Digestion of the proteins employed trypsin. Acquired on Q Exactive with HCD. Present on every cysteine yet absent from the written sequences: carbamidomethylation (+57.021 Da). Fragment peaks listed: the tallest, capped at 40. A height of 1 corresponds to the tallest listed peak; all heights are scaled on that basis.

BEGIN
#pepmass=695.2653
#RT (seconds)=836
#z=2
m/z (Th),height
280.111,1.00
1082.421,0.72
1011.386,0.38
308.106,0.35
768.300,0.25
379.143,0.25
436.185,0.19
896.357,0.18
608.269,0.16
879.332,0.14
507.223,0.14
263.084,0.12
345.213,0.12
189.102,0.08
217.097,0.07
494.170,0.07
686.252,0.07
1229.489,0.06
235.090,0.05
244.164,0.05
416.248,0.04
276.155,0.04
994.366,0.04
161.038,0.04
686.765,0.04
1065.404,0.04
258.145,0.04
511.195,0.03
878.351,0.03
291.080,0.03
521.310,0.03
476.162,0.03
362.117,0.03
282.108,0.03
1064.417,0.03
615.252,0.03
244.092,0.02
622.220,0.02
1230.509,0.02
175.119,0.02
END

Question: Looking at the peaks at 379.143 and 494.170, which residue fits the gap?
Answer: With a residue mass of 115.027, aspartate (D) matches the gap of 115.027.

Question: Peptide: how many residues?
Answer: The peptide has 11 residues.

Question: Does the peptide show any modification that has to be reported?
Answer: None.

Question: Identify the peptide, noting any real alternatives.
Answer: CFADQCTACEK - very high, 99%

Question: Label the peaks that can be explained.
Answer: 244.09 DQ internal | 258.15 y2-H2O | 276.16 y2 | 280.11 a2 | 308.11 b2 | 379.14 b3 | 436.19 y3 | 476.16 b4-H2O | 494.17 b4 | 507.22 y4 | 608.27 y5 | 615.25 y10++ | 686.25 precursor-H2O++ | 768.30 y6 | 878.35 y7-H2O | 879.33 y7-NH3 | 896.36 y7 | 994.37 y8-NH3 | 1011.39 y8 | 1064.42 y9-H2O | 1065.40 y9-NH3 | 1082.42 y9 | 1229.49 y10

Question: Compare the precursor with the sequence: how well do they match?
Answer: With a calculated m/z of 695.2652, the error comes to +0.1 ppm.

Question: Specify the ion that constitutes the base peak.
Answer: The ion observed at m/z 280.111 is a2. It represents the first 2 residues (CF), charge 1+, minus CO.